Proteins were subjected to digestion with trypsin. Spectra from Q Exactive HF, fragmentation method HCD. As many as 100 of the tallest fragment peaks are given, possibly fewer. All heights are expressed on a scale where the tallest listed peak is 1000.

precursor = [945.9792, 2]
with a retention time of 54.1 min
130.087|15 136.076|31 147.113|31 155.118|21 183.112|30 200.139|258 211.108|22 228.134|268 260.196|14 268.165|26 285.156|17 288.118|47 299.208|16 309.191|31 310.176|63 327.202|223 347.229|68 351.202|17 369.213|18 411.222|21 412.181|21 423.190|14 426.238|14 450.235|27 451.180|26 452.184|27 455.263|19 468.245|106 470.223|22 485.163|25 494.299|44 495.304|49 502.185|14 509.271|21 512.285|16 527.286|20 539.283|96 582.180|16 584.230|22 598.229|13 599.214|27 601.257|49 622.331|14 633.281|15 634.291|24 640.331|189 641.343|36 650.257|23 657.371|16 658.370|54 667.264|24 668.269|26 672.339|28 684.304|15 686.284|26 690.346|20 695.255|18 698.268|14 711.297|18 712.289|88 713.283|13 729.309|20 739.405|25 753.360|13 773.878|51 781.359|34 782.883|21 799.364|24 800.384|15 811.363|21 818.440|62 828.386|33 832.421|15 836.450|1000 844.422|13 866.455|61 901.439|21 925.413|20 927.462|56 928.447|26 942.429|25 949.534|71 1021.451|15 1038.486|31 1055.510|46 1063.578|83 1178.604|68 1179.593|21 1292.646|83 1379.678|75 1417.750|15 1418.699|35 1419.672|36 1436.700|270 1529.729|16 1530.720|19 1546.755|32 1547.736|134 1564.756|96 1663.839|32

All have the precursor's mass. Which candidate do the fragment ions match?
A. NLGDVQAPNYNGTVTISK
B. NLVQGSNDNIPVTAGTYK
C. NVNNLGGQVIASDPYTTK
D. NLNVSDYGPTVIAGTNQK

Answer B: NLVQGSNDNIPVTAGTYK.

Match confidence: 0.99
Interpreted peaks: 147.11 -> y1 +K | 310.18 -> y2 +Y | 411.22 -> y3 +T | 468.25 -> y4 +G | 539.28 -> y5 +A | 640.33 -> y6 +T | 739.41 -> y7 +V | 836.45 -> y8 +P | 949.53 -> y9 +I | 1063.58 -> y10 +N | 1178.60 -> y11 +D | 1292.65 -> y12 +N | 1379.68 -> y13 +S | 690.35 -> y13++ | 1436.70 -> y14 +G | 1564.76 -> y15 +Q | 782.88 -> y15++ | 1663.84 -> y16 +V | 832.42 -> y16++ | 228.13 -> b2 +NL | 327.20 -> b3 +V | 455.26 -> b4 +Q | 512.29 -> b5 +G | 828.39 -> b8 +SND | 942.43 -> b9 +N | 1055.51 -> b10 +I | 130.09 -> y1-NH3 | 450.24 -> y4-H2O | 818.44 -> y8-H2O | 1418.70 -> y14-H2O | 1419.67 -> y14-NH3 | 1546.76 -> y15-H2O | 1547.74 -> y15-NH3 | 773.88 -> y15-H2O++ | 211.11 -> b2-NH3 | 309.19 -> b3-H2O | 811.36 -> b8-NH3 | 1038.49 -> b10-NH3 | 200.14 -> a2 | 299.21 -> a3 | 800.38 -> a8 | 285.16 -> int VQG | 369.21 -> int PVTA | 527.29 -> int PVTAGT | 136.08 -> Imm-Y